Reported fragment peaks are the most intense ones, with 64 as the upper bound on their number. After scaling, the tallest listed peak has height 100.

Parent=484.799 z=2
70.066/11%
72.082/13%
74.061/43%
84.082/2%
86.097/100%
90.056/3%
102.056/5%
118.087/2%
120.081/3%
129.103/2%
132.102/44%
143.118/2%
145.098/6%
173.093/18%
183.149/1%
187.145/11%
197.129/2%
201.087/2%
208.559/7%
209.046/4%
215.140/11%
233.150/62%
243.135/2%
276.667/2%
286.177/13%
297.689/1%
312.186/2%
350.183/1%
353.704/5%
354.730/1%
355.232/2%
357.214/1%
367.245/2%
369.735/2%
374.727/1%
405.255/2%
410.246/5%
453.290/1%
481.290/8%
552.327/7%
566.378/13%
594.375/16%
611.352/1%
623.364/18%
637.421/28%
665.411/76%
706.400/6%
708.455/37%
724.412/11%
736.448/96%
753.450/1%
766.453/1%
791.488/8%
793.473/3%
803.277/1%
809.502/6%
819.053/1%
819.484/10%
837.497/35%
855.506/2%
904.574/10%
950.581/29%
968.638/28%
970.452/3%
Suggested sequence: LPRNLAATL [almost certain]
Mods: none
Molecular formula: C43H77N13O12
Monoisotopic mass: 967.5815 Da
Matched intensity: 75%
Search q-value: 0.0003
Source protein: Pleckstrin homology-like domain family B member 1 (PHLDB1, Q86UU1)
Protein positions: 1018-1026
Organism: Homo sapiens
Observed mass: 967.583 Da
Matched peaks:
ion	m/z
y1	132.102
y2	233.150
y8	855.506
b3	367.245
b4	481.290
b5	594.375
b5++	297.689
b6	665.411
b7	736.448
b8	837.497
y2-H2O	215.140
y3-H2O	286.177
y4-H2O	357.214
b8-H2O	819.484
b8-H2O++	410.246
a2	183.149
a5	566.378
a7	708.455
a8	809.502
int(AT-CO)	145.098
int(AT)	173.093
int(PRNLA)	552.327
int(PRNLAA)	623.364
immonium P	70.066
immonium T	74.061
immonium L/I	86.097

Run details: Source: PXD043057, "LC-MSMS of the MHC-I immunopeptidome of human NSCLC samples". The biological material was derived from Homo sapiens. Recorded for this sample: material: lung tumor tissue; clinical group: non-small cell lung carcinoma; extract: MHC class I immunoprecipitation (W6/32), eluted peptides. These are peptides measured without any protease digest. Instrument | orbitrap.